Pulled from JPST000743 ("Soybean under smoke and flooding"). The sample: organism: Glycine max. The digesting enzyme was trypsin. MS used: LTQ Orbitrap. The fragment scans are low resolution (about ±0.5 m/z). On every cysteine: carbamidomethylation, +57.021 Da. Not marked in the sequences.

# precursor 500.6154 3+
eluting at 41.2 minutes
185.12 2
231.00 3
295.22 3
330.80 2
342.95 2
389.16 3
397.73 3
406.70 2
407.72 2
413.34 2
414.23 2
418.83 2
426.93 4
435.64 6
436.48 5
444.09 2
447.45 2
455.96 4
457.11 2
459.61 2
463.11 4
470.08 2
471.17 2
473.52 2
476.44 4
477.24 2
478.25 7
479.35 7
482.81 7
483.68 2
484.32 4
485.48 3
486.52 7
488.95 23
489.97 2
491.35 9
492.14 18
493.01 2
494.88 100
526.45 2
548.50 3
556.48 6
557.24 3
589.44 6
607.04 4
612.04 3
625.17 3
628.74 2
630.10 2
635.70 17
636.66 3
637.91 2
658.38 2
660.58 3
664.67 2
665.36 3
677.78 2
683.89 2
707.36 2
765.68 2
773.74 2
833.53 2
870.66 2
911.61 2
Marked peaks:
p-H2O+++: 494.88
y12++: 635.70
y10++: 556.48
y5: 589.44
y11++: 607.04
y4: 476.44
b5-H2O: 484.32
y6: 660.58
b4: 389.16
Sequences that fit:
* DDGTLKPLAIELSK (confidence 99%)
Modifications: none
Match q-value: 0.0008
Observed mass: 1498.824 Da